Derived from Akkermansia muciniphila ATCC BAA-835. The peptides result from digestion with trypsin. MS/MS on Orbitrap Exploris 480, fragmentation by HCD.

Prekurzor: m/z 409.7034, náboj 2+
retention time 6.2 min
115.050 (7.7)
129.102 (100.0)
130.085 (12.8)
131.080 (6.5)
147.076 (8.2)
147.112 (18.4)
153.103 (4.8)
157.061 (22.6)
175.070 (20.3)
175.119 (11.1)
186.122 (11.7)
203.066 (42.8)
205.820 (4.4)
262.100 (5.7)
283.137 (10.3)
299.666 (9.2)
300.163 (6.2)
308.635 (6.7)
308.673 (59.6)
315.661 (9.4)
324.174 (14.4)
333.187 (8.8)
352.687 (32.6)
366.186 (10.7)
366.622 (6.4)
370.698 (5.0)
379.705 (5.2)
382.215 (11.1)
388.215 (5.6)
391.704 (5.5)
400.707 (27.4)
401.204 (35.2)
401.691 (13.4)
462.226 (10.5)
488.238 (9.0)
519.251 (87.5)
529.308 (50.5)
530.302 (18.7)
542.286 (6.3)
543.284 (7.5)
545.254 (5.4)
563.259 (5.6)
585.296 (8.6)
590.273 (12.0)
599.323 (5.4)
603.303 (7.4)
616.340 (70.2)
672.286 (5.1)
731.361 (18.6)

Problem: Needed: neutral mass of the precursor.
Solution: 817.392 Da, where the mass equals 2 times (m/z − 1.00728).

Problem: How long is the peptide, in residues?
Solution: 7 residues.

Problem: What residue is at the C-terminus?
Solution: Lysine, written K.

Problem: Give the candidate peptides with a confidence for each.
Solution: SDSPREK (probable, 95%)

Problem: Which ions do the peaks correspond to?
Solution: [(129.10, "y1-H2O+"), (130.09, "y1-NH3+"), (147.11, "y1+"), (175.07, "a2+"), (203.07, "b2+"), (262.10, "a3+"), (299.67, "y5-H2O++"), (300.16, "y5-NH3++"), (308.67, "y5++"), (366.19, "y6++"), (529.31, "y4+"), (616.34, "y5+"), (672.29, "b6+"), (731.36, "y6+")]

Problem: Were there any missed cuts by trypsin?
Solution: Number missed: 1, directly after R5.

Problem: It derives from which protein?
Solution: Type-4 uracil-DNA glycosylase (Amuc_1116, B2UR57), residues 269 to 275.